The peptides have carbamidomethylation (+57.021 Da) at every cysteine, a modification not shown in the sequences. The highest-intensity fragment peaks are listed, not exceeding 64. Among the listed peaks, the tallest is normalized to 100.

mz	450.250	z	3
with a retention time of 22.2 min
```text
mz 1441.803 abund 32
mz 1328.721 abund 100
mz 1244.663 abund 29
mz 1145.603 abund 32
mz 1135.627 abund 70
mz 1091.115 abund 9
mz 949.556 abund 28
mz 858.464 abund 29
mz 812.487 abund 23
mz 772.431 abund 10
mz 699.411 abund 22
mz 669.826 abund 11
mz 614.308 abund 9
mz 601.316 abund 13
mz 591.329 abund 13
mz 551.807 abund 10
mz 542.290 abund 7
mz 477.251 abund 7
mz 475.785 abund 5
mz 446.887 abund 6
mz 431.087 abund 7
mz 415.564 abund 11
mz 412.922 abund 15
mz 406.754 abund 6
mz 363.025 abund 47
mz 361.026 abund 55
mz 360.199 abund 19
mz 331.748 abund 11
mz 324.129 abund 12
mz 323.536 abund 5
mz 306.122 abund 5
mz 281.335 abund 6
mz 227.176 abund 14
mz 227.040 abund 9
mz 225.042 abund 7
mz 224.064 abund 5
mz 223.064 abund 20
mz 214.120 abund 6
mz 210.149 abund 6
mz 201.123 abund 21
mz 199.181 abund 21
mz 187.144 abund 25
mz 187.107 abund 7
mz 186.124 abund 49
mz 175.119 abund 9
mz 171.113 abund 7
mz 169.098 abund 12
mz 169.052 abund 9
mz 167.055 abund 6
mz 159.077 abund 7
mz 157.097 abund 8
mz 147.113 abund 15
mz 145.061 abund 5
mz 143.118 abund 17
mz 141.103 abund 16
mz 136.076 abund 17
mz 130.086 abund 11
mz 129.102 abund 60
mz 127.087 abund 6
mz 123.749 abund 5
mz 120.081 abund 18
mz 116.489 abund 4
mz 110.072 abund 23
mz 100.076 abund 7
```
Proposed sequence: NVGEHIEIRGPK
Certainty: 90%
Could also be: -
Modifications: none | Share of listed intensity explained: 30% | Bond coverage: 5 of 11 | Source protein: NADH-cytochrome b5 reductase 1 (CBR1, Q59P03) | Position in protein: 137-148 | Protein's organism: Candida albicans | Precursor neutral mass: 1347.728 Da
Labelled peaks: 110.072: imm. H, 129.102: y1-H2O, 130.086: y1-NH3, 147.113: y1, 186.124: a2, 214.120: b2, 306.122: internal GEH-H2O, 324.129: internal GEH, 406.754: y7 2+, 699.411: y6, 812.487: y7, 949.556: y8, 1135.627: y10

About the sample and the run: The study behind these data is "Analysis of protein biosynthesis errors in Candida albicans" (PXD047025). This one is from Candida albicans. Conditions of this sample: strain: T0; genotype: wild type; material: cells; medium: YPD; time: exponential phase (OD 1.0-1.5). Digestion: trypsin. These spectra were measured on Q Exactive.